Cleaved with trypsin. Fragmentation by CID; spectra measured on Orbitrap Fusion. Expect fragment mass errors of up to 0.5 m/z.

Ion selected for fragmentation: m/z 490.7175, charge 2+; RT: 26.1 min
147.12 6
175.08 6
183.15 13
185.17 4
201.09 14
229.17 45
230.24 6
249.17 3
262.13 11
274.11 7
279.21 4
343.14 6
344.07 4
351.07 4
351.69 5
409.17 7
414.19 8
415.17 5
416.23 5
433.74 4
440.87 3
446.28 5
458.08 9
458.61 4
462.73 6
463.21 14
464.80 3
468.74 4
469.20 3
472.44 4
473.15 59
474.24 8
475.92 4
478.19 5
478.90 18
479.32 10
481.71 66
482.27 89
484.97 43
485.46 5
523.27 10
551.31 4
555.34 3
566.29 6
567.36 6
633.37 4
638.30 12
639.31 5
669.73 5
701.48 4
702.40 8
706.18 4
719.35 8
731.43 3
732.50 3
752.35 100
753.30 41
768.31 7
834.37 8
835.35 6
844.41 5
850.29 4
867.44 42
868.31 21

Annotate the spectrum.
147.12: y1 +K, 262.13: y2 +D, 409.17: y3 +F, 523.27: y4 +N, 638.30: y5 +D, 752.35: y6 +N, 867.44: y7 +D, 229.17: b2 +ID, 343.14: b3 +N, 458.08: b4 +D, 719.35: b6 +NF, 834.37: b7 +D, 201.09: a2, 481.71: precursor-H2O^2+, 639.31: y5 iso1, 753.30: y6 iso1, 868.31: y7 iso1

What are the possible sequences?
IDNDNFDK (0.99)

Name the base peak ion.
What appears at m/z 752.35 is y6, namely the last 6 residues (NDNFDK), charge 1+.